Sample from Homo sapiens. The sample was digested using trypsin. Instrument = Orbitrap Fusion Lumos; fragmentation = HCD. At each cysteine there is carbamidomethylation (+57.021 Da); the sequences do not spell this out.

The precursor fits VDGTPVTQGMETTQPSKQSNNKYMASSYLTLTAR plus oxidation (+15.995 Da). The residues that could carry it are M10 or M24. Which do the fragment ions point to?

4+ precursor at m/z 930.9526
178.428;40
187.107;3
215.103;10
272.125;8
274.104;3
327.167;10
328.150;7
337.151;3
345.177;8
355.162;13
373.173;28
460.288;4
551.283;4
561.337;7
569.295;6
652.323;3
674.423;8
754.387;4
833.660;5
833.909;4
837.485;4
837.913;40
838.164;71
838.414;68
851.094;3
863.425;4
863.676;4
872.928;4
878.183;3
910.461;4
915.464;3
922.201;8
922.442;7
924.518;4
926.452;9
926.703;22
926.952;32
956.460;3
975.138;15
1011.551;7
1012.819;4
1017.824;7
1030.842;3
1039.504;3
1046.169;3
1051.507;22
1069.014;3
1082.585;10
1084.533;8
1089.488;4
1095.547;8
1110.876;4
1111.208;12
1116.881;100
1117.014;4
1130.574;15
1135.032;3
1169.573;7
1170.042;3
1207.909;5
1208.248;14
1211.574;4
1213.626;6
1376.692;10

Take y20++ at 1130.574, y11 at 1213.626 and y12 at 1376.692: this evidence fits M10 and not M24. The position is M10, as in VDGTPVTQGM[Oxidation]ETTQPSKQSNNKYMASSYLTLTAR.

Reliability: 99%
Annotation: 1116.881: y30+++, 926.952: parent-NH3++++ M+1, 373.173: b4, 926.703: parent-NH3++++, 1051.507: y28+++, 975.138: y26+++, 1130.574: y20++, 1208.248: y33+++ M+1, 355.162: b4-H2O, 215.103: b2, 1376.692: y12, 327.167: internal-TQP, 1082.585: y10, 926.452: parent-H2O++++, 1084.533: y29+++, 272.125: b3, 345.177: a4, 674.423: y6, 1017.824: y27+++, 561.337: y5, 1169.573: y32+++, 1011.551: y9, 569.295: b6, 1213.626: y11, 1207.909: y33+++, 924.518: y8, 460.288: y4, 837.485: y7, 551.283: b6-H2O, 910.461: y16++, 187.107: a2, 274.104: internal-DGT